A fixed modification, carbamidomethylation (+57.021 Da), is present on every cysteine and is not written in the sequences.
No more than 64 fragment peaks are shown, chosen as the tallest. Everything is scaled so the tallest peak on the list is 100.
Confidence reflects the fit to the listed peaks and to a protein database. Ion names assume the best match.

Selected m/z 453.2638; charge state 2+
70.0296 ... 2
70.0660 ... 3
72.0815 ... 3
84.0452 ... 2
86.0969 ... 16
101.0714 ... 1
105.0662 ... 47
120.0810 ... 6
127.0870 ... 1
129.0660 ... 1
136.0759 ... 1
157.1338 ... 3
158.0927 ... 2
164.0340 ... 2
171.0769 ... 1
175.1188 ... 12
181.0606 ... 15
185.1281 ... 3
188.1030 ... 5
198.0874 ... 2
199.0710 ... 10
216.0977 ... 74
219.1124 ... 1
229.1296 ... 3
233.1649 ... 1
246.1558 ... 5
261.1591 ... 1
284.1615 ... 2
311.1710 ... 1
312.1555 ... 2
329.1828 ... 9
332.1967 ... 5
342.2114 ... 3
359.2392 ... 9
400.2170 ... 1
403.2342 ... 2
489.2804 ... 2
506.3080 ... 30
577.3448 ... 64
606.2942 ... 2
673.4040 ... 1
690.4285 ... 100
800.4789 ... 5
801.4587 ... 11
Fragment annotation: y1 = 175.1188, y2 = 246.1558, y3 = 359.2392, y4 = 506.3080, y5 = 577.3448, y6 = 690.4285, b2 = 216.0977, b3 = 329.1828, b4 = 400.2170, y1-NH3 = 158.0927, y2-NH3 = 229.1296, y3-NH3 = 342.2114, y4-NH3 = 489.2804, y6-NH3 = 673.4040, y7-NH3 = 801.4587, b2-H2O = 198.0874, b2-NH3 = 199.0710, b3-H2O = 311.1710, b3-NH3 = 312.1555, a2 = 188.1030, internal LA-CO = 157.1338, internal LA = 185.1281, internal AF = 219.1124, internal FL-CO = 233.1649, internal FL = 261.1591, internal LAF = 332.1967, internal AFLA = 403.2342, imm(Q-NH3) = 84.0452, imm(L/I) = 86.0969, imm(Q) = 101.0714, imm(F) = 120.0810
Leading candidate: SQLAFLAR
Confidence: very high
Modified residues: none | Precursor mass error: -0.0 ppm | Protein match: Aromatic-amino-acid aminotransferase (phhC, P43336) | Taxon: Pseudomonas aeruginosa | Order taken from the database: S1-Q2

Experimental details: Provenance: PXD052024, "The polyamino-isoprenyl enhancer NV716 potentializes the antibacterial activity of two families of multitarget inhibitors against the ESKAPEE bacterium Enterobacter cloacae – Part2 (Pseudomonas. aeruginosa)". Sample species: Pseudomonas aeruginosa BWHPSA046. Recorded for this sample: strain: PAO1; material: total cell lysate; extract: streptavidin enrichment of desthiobiotin-clicked proteins. Cleavage enzyme: trypsin. Data were collected on Q Exactive Plus. These are deconvoluted peaks, so an ion of higher charge, the precursor included, can appear at its 1+ m/z.